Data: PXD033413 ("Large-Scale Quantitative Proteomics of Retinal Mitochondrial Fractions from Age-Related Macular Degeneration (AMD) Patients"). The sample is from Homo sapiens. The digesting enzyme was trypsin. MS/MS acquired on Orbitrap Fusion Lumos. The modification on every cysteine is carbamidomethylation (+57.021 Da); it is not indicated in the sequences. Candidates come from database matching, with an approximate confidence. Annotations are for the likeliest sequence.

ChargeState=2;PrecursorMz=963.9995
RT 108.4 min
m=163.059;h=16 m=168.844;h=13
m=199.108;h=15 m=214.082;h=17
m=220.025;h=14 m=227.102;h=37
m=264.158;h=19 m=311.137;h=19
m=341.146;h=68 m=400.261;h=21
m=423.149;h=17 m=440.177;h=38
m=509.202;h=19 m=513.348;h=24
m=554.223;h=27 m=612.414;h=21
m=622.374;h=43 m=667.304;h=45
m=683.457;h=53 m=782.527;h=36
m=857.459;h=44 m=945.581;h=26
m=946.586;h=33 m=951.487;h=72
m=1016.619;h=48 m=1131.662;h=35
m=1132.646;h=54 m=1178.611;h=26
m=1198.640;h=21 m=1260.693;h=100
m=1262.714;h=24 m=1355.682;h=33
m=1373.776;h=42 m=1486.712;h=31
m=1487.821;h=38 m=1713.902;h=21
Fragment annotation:
400.261	y(3)
513.348	y(4)
612.414	y(5)
683.457	y(6)
782.527	y(7)
945.581	y(8)
1016.619	y(9)
1131.662	y(10)
1260.693	y(11)
1373.776	y(12)
1487.821	y(13)
1713.902	y(15)
857.459	y(15)++
214.082	b(2)
311.137	b(3)
440.177	b(4)
554.223	b(5)
667.304	b(6)
423.149	b(4)-NH3
199.108	int. PE-CO
227.102	int. PE
341.146	int. NPE
Shortlist:
1) [+42.0106]-GNPENIEDAYVAVIRPK, probability 0.99
Molecular formula: C85H135N23O28
Calculated monoisotopic mass: 1925.9847 Da
Species: Homo sapiens
Precursor neutral mass: 1925.984 Da
Order not fixed by the main ion series: G1-N2, R15-K17